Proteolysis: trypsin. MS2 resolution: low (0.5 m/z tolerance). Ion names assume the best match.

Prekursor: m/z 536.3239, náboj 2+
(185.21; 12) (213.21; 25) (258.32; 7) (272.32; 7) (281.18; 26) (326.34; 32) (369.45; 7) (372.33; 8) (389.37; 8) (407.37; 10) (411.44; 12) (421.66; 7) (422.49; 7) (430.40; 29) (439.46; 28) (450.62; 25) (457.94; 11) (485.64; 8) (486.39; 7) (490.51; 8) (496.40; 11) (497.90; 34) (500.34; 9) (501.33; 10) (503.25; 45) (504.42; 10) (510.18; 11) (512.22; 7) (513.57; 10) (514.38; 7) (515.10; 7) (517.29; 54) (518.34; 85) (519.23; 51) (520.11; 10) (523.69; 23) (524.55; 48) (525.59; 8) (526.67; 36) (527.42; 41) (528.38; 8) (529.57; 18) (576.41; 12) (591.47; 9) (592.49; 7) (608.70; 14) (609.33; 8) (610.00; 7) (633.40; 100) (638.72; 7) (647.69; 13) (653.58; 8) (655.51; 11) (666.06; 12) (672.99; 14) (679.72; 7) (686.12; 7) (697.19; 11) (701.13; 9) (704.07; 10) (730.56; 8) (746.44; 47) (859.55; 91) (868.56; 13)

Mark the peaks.
576.41 -> y6; 633.40 -> y7 +G; 746.44 -> y8 +L; 859.55 -> y9 +L; 213.21 -> b2 +LV; 326.34 -> b3 +L; 439.46 -> b4 +L; 496.40 -> b5 +G; 868.56 -> b9; 185.21 -> a2; 411.44 -> a4; 527.42 -> precursor-H2O++

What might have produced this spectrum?
LVLLGESGVGK
Probability correct: 0.99
Also possible: nothing close